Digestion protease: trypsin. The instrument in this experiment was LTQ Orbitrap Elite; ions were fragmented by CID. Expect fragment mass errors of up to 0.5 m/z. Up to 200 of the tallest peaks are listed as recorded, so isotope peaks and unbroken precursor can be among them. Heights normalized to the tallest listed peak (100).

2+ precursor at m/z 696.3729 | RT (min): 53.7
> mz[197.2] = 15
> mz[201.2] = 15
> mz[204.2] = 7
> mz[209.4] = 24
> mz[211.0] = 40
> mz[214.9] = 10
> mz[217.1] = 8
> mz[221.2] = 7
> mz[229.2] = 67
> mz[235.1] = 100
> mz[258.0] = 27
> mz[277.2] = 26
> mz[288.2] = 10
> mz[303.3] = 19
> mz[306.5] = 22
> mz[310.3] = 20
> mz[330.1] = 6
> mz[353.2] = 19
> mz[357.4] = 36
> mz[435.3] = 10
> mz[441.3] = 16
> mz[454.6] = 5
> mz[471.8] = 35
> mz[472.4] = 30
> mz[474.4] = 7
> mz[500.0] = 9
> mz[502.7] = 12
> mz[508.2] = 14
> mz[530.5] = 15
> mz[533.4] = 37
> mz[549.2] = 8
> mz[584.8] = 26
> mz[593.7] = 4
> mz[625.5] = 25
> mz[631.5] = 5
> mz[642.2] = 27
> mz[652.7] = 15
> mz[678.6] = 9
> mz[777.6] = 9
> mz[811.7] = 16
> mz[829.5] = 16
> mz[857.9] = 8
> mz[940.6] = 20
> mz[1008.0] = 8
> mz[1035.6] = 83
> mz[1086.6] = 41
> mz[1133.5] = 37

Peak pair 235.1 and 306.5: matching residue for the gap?
The gap is 71.4, which matches alanine (A), residue mass 71.0.

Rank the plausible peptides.
  M[Oxidation]SAFQINLNPLK - 0.98

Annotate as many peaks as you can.
b2-18 217.1
b2 235.1
b3-18 288.2
b3 306.5
y3 357.4
b4-18 435.3
y4-17 454.6
y4 471.8
y5 584.8
y7 811.7
b9 1035.6
y9 1086.6